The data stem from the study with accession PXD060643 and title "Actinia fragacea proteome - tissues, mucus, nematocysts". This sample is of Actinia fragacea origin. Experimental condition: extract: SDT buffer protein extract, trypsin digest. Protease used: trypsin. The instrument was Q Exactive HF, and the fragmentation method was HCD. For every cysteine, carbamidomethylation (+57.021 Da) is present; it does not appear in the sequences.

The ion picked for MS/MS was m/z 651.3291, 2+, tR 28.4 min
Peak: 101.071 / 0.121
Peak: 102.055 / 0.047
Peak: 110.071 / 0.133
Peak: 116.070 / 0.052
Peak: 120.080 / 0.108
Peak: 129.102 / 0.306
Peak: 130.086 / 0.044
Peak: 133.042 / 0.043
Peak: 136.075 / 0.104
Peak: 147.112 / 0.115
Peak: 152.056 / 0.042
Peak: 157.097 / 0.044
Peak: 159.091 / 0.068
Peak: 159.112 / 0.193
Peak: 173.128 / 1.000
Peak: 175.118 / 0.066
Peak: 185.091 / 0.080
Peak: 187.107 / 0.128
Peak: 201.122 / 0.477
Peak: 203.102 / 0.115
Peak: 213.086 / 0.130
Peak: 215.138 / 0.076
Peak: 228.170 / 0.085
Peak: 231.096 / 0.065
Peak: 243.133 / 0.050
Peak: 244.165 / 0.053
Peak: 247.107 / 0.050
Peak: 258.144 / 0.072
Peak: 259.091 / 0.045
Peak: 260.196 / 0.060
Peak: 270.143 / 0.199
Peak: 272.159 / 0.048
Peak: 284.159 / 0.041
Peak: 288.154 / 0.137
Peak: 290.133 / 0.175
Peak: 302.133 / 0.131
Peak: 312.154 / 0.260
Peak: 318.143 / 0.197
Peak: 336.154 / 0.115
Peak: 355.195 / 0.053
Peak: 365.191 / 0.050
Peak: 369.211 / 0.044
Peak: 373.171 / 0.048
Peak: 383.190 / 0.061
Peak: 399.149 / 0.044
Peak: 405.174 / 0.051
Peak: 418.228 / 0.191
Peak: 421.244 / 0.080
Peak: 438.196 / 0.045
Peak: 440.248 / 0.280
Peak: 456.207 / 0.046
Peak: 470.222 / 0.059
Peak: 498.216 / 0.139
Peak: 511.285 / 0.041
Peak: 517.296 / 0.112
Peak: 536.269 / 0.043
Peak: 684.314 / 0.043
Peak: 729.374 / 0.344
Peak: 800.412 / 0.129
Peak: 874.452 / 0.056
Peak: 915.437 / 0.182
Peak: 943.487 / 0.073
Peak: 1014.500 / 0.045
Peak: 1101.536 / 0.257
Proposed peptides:
#1 TVSVDAPDVKPSS [firm, 98%]
Mods: none | Elemental formula: C55H92N14O22 | Theoretical neutral mass: 1300.6511 Da | Mass error: -5.7 ppm | Share of listed intensity explained: 62% | Cleavages seen: 8 of 12 | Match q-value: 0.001 | Precursor neutral mass: 1300.644 Da | Peptide ends: one end was not made by the enzyme
Fragment matches: 157.097 [internal PS-CO]; 159.112 [internal VS-CO]; 173.128 [a2]; 185.091 [internal PS]; 187.107 [internal VS]; 201.122 [b2]; 213.086 [internal PD]; 228.170 [internal VK]; 270.143 [b3-H2O]; 288.154 [b3]; 290.133 [y3]; 302.133 [internal SVD]; 312.154 [internal PDV]; 365.191 [y7(2+)]; 369.211 [b4-H2O]; 373.171 [internal SVDA]; 383.190 [internal VDAP]; 399.149 [internal DAPD]; 418.228 [y4]; 440.248 [internal PDVK]; 517.296 [y5]; 729.374 [y7]; 800.412 [y8]; 915.437 [y9]; 1014.500 [y10]; 1101.536 [y11]